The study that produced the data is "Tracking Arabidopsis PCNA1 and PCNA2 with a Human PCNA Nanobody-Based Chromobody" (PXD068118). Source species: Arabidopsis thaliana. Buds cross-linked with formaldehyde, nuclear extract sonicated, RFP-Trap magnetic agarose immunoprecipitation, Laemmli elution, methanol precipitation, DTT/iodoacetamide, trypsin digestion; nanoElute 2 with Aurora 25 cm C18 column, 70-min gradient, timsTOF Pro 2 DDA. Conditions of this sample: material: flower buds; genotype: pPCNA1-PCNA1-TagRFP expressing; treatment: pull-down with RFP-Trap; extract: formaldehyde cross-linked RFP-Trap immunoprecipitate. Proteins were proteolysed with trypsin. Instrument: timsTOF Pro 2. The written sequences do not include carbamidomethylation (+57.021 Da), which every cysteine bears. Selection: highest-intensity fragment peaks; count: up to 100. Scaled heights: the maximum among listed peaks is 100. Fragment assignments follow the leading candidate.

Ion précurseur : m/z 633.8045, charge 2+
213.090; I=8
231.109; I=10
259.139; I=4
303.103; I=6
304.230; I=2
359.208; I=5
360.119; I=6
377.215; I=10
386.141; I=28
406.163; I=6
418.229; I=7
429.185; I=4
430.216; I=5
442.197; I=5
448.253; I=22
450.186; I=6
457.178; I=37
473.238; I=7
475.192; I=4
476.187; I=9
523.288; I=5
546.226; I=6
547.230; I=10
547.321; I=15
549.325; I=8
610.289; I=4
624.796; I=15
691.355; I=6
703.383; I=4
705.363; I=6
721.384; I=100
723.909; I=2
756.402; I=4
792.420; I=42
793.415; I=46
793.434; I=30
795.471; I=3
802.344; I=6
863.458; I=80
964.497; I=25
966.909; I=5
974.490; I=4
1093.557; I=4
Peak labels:
377.22: y3
448.25: y4
547.32: y5
721.38: y7
792.42: y8
863.46: y9
964.50: y10
1093.56: y11
303.10: b2
475.19: b4
546.23: b5
259.14: y2-17
359.21: y3-18
703.38: y7-18
386.14: b3-18
457.18: b4-18
624.80: parent-18^2
Potential peptides:
- (+42.01)-METAASSVATTR 99%
Formula: C50H87N15O21S
Calculated mass: 1265.5922 Da
Intensity explained: 65%
Bonds covered: 8 of 11
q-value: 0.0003